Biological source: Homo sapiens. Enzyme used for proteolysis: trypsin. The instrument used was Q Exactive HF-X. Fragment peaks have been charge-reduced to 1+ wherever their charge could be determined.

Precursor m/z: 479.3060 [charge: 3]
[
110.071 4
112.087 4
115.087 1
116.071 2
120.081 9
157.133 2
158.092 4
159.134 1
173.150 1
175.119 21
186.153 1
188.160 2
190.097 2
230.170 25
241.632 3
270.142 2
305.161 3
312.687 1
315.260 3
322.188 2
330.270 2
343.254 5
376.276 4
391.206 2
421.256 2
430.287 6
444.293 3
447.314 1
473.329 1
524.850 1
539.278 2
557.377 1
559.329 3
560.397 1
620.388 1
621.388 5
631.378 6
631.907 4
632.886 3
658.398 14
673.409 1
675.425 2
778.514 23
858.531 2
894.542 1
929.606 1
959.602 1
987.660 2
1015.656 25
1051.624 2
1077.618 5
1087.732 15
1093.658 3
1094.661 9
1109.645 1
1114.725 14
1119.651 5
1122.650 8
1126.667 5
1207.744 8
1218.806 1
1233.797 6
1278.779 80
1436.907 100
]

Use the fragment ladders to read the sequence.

At charge 3+, a precursor m/z of 479.3060 gives a neutral mass of 1434.896 Da.

Beginning at water plus a proton (19.018), read the y ions from the C-terminus:
y1 175.119: +156.101 = R
y2 322.188: +147.069 = F
y3 421.256: +99.068 = V
y4 778.514: +357.258 = K(+229.16)
y(n) 1093.658: +315.144 = a stretch that the mass alone does not identify
Last y ion to MH+: 342.25 = L/I with the terminal +229.16

We read the b series from the N-terminus, starting from a proton (1.007):
b1 343.254: +342.247 = L/I with the terminal +229.16
b2 430.287: +87.033 = S
b4 658.398: +228.111 = a gap consistent with D + L/I, or E + V, or M + P
b5 1015.656: +357.258 = K(+229.16)
b6 1114.725: +99.069 = V
MH+ - H2O - last b ion: 303.17 = a gap consistent with F + R

Sequence with mass gaps: [+229.1629]-LS{228.111}K[+229.1629]VFR. Each L may be isoleucine.

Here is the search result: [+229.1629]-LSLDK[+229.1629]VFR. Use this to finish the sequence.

LD accounts for the 228.111 gap (calc. 228.111).
Calculated mass 1434.896 Da; observed 1434.896 Da.

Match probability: 99%
Fragment matches:
175.12: y1
322.19: y2
421.26: y3
778.51: y4
1093.66: y7
343.25: b1
430.29: b2
658.40: b4
1015.66: b5
1114.73: b6
158.09: y1-NH3
305.16: y2-NH3
315.26: a1
987.66: a5
673.41: int SLDK[+229.1629]
112.09: R-NH3 immonium
120.08: F immonium
230.17: whole tag